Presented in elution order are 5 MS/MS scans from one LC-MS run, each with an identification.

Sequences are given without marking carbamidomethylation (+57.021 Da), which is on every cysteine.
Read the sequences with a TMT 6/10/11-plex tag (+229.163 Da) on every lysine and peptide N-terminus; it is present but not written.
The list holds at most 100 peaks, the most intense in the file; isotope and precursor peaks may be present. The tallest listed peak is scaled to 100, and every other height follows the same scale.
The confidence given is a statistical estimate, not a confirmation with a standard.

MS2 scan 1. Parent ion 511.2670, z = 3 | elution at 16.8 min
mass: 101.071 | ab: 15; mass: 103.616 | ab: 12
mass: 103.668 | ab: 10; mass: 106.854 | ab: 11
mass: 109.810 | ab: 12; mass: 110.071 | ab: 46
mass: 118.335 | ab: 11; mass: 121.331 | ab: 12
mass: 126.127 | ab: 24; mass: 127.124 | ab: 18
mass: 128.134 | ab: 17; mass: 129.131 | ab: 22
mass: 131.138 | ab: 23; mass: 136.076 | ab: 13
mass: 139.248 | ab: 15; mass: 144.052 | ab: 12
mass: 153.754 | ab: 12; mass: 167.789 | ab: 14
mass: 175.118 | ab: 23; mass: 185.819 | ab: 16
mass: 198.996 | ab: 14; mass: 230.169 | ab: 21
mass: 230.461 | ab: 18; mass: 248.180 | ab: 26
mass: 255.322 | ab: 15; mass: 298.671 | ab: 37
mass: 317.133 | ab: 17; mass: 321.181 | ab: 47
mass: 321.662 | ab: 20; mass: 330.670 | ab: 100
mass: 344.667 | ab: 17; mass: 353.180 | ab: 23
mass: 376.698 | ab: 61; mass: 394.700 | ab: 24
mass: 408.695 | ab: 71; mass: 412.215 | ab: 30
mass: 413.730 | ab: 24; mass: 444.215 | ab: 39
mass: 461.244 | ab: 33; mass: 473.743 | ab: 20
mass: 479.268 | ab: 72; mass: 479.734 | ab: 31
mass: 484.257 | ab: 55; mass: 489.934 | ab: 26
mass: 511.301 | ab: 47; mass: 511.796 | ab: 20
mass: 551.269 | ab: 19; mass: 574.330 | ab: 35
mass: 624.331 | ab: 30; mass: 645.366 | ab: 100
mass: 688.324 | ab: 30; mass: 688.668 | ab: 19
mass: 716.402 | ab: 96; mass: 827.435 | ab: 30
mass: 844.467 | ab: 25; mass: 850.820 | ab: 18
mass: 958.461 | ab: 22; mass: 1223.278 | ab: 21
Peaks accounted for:
101.071  Imm-Q
110.071  Imm-H
126.127  reporter ion
127.124  reporter ion
128.134  reporter ion
129.131  reporter ion
131.138  reporter ion
175.118  y1
230.169  tag ion
344.667  b4²⁺
408.695  b5²⁺
413.730  y8-H2O²⁺
444.215  b6²⁺
461.244  y4
479.734  b7²⁺
489.934  prec-CH4SO³⁺
551.269  b3
574.330  y5
624.331  b4-CH4SO
645.366  y6
688.324  b4
716.402  y7
827.435  y8-NH3
844.467  y8
958.461  b7
Candidate: SM(ox)SHQAAIASQR (secure, 99%)
Elemental formula: C59[13C]4H107N20[15N]O21S; Backbone bonds with an ion: 7 of 11; Source protein: VPS26, retromer complex component B (VPS26B, A0ABI7XB59); Precursor neutral mass: 1530.779 Da

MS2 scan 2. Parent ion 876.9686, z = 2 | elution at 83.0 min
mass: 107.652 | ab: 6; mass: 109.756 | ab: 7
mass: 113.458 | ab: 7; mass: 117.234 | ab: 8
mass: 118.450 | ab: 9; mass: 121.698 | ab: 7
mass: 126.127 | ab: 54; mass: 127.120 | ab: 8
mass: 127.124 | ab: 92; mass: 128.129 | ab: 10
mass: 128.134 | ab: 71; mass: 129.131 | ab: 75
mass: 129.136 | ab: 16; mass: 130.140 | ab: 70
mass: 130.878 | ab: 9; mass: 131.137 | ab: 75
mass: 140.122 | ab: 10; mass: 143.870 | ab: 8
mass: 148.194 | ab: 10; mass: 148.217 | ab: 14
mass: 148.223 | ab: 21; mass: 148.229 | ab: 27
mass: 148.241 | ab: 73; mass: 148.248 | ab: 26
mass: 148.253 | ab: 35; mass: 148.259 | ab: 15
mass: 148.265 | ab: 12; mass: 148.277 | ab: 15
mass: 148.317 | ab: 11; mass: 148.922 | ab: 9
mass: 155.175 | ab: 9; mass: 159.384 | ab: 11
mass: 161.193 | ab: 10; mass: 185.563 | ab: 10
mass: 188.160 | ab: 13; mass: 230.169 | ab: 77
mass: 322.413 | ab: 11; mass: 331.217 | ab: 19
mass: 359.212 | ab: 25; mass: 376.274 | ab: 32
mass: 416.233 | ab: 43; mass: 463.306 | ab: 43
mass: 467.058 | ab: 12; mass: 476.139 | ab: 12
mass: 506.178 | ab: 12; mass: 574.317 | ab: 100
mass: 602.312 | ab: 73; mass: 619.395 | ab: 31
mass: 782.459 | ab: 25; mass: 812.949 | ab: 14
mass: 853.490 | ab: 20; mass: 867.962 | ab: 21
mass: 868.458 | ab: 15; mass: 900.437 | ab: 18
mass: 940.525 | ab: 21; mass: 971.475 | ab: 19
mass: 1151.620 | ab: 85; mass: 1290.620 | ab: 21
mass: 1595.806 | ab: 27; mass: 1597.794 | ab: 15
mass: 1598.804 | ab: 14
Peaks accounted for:
126.127  reporter ion
127.120  reporter ion
127.124  reporter ion
128.129  reporter ion
128.134  reporter ion
129.131  reporter ion
129.136  reporter ion
130.140  reporter ion
131.137  reporter ion
230.169  tag ion
331.217  a1
359.212  b1
376.274  y1
416.233  b2
463.306  y2
574.317  a3
602.312  b3
619.395  y4
782.459  y5
853.490  y6
867.962  prec-H2O²⁺
868.458  prec-H2O²⁺ 13C
900.437  b6
940.525  y7
971.475  b7
1151.620  y9
1290.620  b10
Candidate: EGWPNSAYGVSK (secure, 99%)
Elemental formula: C74[13C]8H123N17[15N]2O23; Backbone bonds with an ion: 9 of 11; Source protein: Carbonyl reductase (NADPH) (CBR3, A0ABI8AHP1); Precursor neutral mass: 1751.923 Da

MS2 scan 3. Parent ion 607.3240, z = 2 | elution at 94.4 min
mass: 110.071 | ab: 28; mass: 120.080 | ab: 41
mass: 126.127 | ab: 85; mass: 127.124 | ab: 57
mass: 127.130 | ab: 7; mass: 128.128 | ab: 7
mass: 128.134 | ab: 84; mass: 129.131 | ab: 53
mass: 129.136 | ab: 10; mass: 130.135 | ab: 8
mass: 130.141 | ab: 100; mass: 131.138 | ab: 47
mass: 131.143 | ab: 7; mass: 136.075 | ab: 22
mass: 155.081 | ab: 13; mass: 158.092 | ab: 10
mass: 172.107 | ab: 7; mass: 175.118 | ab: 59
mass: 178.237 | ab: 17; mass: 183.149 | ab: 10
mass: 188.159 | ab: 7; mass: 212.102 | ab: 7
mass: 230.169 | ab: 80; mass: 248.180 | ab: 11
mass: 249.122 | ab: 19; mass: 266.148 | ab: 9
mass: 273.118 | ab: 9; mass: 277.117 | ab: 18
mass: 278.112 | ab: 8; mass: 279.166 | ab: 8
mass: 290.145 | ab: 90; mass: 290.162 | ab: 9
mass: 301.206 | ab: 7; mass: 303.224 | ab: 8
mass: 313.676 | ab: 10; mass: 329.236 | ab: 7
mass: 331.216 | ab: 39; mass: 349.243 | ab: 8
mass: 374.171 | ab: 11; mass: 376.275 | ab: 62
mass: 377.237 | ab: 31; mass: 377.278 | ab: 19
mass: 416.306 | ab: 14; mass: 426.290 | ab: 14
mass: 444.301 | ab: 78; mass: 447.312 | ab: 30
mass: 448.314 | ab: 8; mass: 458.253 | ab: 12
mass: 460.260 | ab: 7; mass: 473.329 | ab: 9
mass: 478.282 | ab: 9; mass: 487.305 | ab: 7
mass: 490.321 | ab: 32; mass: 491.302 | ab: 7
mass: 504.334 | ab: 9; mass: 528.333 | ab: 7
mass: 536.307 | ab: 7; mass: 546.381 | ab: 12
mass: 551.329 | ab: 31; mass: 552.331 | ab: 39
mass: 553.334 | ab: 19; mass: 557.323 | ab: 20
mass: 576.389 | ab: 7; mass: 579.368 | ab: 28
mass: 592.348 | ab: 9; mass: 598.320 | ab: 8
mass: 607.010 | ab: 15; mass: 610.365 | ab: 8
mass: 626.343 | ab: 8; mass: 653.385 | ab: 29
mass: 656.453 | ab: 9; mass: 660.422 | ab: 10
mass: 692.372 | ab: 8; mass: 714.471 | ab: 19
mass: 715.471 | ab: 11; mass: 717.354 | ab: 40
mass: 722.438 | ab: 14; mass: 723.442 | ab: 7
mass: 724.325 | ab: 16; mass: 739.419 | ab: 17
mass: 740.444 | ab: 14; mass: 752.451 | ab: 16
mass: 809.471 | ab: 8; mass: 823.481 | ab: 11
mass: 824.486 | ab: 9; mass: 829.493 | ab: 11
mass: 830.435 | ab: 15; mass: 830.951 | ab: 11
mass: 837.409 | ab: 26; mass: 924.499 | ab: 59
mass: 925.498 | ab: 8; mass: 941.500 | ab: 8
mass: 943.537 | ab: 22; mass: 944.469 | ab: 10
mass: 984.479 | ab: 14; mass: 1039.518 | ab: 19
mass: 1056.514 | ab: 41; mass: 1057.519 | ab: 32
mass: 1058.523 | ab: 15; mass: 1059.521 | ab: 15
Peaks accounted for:
120.080  Imm-F
126.127  reporter ion
127.124  reporter ion
127.130  reporter ion
128.128  reporter ion
128.134  reporter ion
129.131  reporter ion
129.136  reporter ion
130.135  reporter ion
130.141  reporter ion
131.138  reporter ion
131.143  reporter ion
136.075  Imm-Y
158.092  y1-NH3
175.118  y1
230.169  tag ion
273.118  y2-NH3
290.145  y2
349.243  a1
377.237  b1
490.321  b2
598.320  prec-H2O²⁺
653.385  b3
724.325  y6
752.451  b4
809.471  b5
837.409  y7
924.499  b6
925.498  b6 13C
1039.518  b7
Candidate: FLYVGDDR (secure, 99%)
Elemental formula: C53[13C]4H85N12[15N]O16; Backbone bonds with an ion: 7 of 7; Source protein: Guanine deaminase (GDA, A0ABI7ZYE6); Precursor neutral mass: 1212.633 Da

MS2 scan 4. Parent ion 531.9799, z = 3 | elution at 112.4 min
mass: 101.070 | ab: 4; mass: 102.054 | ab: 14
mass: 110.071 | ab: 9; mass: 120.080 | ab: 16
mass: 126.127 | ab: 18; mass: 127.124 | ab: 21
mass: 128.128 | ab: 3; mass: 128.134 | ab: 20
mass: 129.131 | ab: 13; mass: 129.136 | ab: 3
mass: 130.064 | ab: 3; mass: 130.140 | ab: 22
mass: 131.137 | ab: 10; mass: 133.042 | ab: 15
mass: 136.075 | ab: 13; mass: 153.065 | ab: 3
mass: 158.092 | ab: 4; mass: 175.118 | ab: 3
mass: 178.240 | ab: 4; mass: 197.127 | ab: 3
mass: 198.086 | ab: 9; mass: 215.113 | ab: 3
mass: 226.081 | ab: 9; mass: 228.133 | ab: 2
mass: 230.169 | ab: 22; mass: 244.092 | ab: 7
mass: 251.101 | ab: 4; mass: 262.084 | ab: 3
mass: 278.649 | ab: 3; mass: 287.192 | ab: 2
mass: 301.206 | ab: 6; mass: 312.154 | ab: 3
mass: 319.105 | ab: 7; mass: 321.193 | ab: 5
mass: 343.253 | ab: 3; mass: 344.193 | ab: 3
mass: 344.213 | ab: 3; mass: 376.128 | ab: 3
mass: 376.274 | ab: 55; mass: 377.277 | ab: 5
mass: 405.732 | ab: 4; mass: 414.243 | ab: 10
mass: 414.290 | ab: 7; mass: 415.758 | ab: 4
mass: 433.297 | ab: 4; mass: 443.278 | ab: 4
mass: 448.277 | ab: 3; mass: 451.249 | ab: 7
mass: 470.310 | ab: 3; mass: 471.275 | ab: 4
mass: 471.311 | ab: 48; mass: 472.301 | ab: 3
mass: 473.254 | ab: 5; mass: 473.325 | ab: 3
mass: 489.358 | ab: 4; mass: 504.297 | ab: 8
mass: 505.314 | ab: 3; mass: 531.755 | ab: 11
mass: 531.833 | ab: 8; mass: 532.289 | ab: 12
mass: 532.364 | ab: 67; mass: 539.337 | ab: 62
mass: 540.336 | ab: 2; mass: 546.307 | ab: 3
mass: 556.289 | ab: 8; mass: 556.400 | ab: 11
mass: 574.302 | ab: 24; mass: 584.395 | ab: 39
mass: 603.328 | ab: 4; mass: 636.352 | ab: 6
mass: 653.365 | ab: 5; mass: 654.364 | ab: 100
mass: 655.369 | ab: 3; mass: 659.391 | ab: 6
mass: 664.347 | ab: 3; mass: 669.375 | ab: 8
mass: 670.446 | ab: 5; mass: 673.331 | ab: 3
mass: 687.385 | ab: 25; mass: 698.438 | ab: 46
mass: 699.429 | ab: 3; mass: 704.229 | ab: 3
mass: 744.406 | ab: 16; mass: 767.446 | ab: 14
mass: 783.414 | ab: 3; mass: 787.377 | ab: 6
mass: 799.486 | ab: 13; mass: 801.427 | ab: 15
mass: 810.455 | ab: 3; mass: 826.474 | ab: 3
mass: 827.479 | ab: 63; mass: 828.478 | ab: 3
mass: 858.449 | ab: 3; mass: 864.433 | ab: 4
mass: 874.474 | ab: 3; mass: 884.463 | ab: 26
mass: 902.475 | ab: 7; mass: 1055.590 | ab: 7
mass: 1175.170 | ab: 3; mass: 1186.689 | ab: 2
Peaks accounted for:
102.054  Imm-E
126.127  reporter ion
127.124  reporter ion
128.128  reporter ion
128.134  reporter ion
129.131  reporter ion
129.136  reporter ion
130.140  reporter ion
131.137  reporter ion
136.075  Imm-Y
226.081  internal NE-H2O
228.133  internal LN
230.169  tag ion
244.092  internal NE
301.206  b1
376.274  y1
377.277  y1 13C
414.290  b2
471.311  b3
539.337  y2
540.336  y2 13C
556.400  a4
584.395  b4
636.352  y3-H2O
654.364  y3
655.369  y3 13C
670.446  a5
698.438  b5
767.446  y4
799.486  a6
810.455  b6-NH3
827.479  b6
828.478  b6 13C
1055.590  b8
Candidate: ALGLNEIDYK (secure, 99%)
Elemental formula: C67[13C]8H122N14[15N]2O21; Backbone bonds with an ion: 9 of 9; Source protein: Unconventional myosin-VI (MYO6, A0ABI7XDY8); Precursor neutral mass: 1592.918 Da

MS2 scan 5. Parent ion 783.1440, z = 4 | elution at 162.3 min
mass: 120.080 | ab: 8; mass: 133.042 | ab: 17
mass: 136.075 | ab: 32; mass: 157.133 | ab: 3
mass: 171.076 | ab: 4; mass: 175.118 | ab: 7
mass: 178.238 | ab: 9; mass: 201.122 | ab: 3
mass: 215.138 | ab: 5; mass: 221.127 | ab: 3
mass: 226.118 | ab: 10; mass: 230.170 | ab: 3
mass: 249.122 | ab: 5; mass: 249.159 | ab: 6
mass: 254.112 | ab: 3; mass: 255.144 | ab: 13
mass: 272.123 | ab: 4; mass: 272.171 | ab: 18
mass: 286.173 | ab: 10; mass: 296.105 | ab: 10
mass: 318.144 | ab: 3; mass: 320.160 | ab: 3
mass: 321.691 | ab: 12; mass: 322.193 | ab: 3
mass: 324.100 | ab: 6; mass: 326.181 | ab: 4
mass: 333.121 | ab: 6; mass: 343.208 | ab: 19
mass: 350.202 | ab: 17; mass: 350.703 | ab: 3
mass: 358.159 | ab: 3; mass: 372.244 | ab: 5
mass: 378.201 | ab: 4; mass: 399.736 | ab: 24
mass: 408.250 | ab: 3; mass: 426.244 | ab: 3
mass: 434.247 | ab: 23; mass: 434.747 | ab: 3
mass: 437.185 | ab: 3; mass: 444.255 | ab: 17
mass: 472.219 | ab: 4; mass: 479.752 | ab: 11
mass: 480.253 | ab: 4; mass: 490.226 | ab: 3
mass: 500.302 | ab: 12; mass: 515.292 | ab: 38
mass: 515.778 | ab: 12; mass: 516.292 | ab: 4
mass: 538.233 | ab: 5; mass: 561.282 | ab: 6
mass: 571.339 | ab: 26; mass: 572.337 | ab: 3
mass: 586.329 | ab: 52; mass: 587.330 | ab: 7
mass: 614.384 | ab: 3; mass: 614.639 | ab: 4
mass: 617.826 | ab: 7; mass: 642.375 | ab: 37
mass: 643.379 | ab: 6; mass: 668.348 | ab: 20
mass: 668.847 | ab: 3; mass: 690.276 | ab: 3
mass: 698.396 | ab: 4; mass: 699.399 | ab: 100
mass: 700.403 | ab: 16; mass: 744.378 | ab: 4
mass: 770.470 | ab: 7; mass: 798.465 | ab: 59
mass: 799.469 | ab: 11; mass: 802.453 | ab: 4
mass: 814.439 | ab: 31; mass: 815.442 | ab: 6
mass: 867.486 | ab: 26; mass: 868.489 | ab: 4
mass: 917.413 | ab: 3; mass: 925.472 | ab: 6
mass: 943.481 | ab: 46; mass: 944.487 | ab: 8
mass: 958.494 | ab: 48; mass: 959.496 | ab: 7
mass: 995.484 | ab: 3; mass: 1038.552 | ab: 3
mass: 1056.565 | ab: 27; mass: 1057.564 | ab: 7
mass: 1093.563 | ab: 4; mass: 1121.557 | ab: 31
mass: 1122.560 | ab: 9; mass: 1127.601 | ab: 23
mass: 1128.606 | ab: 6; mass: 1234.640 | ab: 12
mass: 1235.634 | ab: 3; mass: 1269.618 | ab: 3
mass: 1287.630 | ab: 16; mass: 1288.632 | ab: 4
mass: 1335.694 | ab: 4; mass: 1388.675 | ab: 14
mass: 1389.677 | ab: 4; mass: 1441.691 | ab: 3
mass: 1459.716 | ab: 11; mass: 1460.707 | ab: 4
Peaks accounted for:
120.080  Imm-F
133.042  Imm-C(cam)
136.075  Imm-Y
175.118  y1
215.138  internal IT
221.127  internal TF-CO
230.170  tag ion
249.122  internal TF
255.144  y2-NH3
272.171  y2
296.105  internal CY-CO
320.160  internal TFA
324.100  internal CY
326.181  y3-NH3
333.121  internal ATC
343.208  y3
358.159  internal LED
372.244  b2
378.201  internal YIT
426.244  y4-H2O
437.185  internal CYI
444.255  y4
500.302  b3
515.292  y5
516.292  y5 13C
538.233  internal CYIT
571.339  b4
572.337  b4 13C
586.329  y6
587.330  y6 13C
614.384  a5
642.375  b5
643.379  b5 13C
699.399  b6
700.403  b6 13C
770.470  a7
798.465  b7
799.469  b7 13C
814.439  y8
815.442  y8 13C
925.472  y9-H2O
943.481  y9
944.487  y9 13C
958.494  b8
959.496  b8 13C
1038.552  y10-H2O
1056.565  y10
1057.564  y10 13C
1093.563  a9
1121.557  b9
1122.560  b9 13C
1127.601  y11
1128.606  y11 13C
1234.640  b10
1235.634  b10 13C
1269.618  y12-H2O
1287.630  y12
1288.632  y12 13C
1335.694  b11
1388.675  y13
1389.677  y13 13C
1459.716  y14
1460.707  y14 13C
Candidate: AAQAAGVCYITSTFATCALEDIAATAPR (secure, 99%)
Elemental formula: C132[13C]4H218N35[15N]O44S2; Backbone bonds with an ion: 23 of 27; Source protein: FMN hydroxy acid dehydrogenase domain-containing protein (HAO2, A0ABI8A0E3); Precursor neutral mass: 3128.547 Da

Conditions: The specimen is from Felis catus. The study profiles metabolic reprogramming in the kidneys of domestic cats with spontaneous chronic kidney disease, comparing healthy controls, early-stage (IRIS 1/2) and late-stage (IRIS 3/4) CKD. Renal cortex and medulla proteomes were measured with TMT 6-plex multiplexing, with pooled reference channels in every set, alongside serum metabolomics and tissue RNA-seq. Sample conditions: material: kidney cortex. Protein digestion was performed with trypsin. These spectra were measured on Orbitrap Fusion Lumos.